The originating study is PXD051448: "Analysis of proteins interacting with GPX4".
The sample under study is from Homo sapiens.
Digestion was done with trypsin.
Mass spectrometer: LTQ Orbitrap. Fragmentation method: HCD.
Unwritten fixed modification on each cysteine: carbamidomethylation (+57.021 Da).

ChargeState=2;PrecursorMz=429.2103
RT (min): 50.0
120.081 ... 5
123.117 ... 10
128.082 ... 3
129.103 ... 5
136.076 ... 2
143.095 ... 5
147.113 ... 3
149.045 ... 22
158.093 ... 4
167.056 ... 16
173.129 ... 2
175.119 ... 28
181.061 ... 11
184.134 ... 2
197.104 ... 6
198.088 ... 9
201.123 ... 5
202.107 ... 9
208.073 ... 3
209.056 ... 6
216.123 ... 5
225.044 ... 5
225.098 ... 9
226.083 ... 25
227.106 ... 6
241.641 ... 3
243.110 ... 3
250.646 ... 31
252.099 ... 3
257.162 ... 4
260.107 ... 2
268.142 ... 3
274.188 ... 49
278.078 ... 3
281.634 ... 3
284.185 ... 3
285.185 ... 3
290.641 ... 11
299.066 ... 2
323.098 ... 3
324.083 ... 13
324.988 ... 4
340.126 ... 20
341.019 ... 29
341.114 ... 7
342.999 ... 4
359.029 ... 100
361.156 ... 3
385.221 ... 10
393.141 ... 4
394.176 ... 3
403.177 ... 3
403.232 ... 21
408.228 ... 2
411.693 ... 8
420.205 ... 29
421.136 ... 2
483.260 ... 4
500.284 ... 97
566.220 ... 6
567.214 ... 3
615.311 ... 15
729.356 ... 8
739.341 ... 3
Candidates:
- QNDPEVR [0.99]
Modifications: none; Elemental formula: C34H56N12O14; Monoisotopic mass: 856.4039 Da; Share of listed intensity explained: 51%; Cleavages seen: 6 of 6; Measured neutral mass: 856.406 Da; Stretches of unproven order: none
Identified fragments: 500.28 y4; 274.19 y2; 250.65 y4^2; 420.21 parent-18^2; 175.12 y1; 226.08 b2-17; 403.23 y3; 340.13 b3-18; 615.31 y5; 385.22 y3-18; 225.10 b2-18; 729.36 y6; 341.11 b3-17; 566.22 b5-18; 158.09 y1-17; 483.26 y4-17; 257.16 y2-17; 241.64 y4-18^2; 243.11 b2